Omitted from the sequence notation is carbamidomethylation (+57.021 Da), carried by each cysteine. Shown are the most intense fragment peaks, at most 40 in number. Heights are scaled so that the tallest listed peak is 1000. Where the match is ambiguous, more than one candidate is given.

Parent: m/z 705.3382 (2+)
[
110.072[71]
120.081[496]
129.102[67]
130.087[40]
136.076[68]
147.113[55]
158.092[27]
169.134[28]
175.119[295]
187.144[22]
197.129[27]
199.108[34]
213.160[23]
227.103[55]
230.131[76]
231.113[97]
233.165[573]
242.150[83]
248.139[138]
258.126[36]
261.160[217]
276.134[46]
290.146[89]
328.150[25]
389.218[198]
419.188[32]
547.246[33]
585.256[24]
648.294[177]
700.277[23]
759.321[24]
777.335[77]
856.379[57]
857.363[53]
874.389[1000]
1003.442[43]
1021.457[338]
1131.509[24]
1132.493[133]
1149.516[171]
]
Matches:
- FIQFPETQEDR (confidence 0.99)
Precursor mass error: -0.3 ppm
Explained intensity: 88%
Bonds covered: 9 of 10
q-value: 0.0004
Labelled peaks:
[
110.072[71] <?>
120.081[496] <F immonium>
129.102[67] <?>
130.087[40] <?>
136.076[68] <?>
147.113[55] <?>
158.092[27] <y_1-NH3+>
169.134[28] <?>
175.119[295] <y_1+>
187.144[22] <?>
197.129[27] <?>
199.108[34] <internal PE-CO>
213.160[23] <?>
227.103[55] <internal PE>
230.131[76] <?>
231.113[97] <?>
233.165[573] <a_2+>
242.150[83] <internal IQ>
248.139[138] <internal QF-CO>
258.126[36] <?>
261.160[217] <b_2+>
276.134[46] <internal QF>
290.146[89] <y_2+>
328.150[25] <internal PET>
389.218[198] <b_3+>
419.188[32] <y_3+>
547.246[33] <y_4+>
585.256[24] <?>
648.294[177] <y_5+>
700.277[23] <internal PETQED>
759.321[24] <y_6-H2O+>
777.335[77] <y_6+>
856.379[57] <y_7-H2O+>
857.363[53] <y_7-NH3+>
874.389[1000] <y_7+>
1003.442[43] <y_8-H2O+>
1021.457[338] <y_8+>
1131.509[24] <y_9-H2O+>
1132.493[133] <y_9-NH3+>
1149.516[171] <y_9+>
]

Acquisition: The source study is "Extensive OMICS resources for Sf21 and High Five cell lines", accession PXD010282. The study covers Spodoptera frugiperda and Trichoplusia ni. Conditions of this sample: strain: Sf21; material: cells; extract: tryptic peptides, high pH reversed-phase prefractionated; method: MaxQuant Andromeda peak list, HCD FTMS. Enzyme used for proteolysis: trypsin. Fragment m/z values are singly charged equivalents where a charge could be assigned, and as recorded otherwise.